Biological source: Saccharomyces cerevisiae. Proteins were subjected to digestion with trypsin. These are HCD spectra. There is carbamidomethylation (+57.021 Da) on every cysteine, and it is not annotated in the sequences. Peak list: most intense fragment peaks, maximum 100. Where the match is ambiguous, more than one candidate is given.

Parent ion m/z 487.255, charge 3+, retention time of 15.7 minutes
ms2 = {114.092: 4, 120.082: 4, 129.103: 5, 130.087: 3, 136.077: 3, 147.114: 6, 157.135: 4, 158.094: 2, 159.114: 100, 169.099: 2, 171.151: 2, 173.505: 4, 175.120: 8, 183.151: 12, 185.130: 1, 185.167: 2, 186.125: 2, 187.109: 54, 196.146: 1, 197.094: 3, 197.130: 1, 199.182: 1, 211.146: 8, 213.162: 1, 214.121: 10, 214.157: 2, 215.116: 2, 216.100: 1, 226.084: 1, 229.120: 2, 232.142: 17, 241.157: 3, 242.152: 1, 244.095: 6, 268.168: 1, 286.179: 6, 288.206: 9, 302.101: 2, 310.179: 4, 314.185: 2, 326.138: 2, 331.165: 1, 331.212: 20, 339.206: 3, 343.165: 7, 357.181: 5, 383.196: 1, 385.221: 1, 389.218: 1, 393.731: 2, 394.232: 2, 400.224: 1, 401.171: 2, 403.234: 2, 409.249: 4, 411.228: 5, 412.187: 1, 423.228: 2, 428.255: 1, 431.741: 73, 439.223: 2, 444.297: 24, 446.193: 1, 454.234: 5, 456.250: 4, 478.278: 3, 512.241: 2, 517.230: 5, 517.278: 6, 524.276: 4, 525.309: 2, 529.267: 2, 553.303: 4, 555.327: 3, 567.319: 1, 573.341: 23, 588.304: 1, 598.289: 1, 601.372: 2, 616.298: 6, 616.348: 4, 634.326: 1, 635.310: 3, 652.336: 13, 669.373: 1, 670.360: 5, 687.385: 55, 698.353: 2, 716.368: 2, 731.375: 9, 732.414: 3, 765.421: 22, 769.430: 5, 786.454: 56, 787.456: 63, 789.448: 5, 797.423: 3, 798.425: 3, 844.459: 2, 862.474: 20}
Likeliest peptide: SKDDAVIDVNDLR
Confidence: very likely, 90%
PTMs: none | Elemental formula: C60H102N18O24 | Calculated mass: 1458.7314 Da | Matched intensity: 7% | Bonds covered: 10 of 12 | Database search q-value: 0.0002 | Protein's organism: Saccharomyces cerevisiae | Neutral mass: 1458.743 Da | Order not fixed by the main ion series: S1-D3
Ions assigned: y6 731.375 | y2 288.206 | y1 175.120 | b6 616.298 | y4 517.278 | b5 517.230 | y5 616.348 | b10^2 529.267 | y7 844.459 | y3 403.234 | y1-17 158.094 | a6 588.304 | b4 446.193 | b6-18 598.289 | b3 331.165 | y3-18 385.221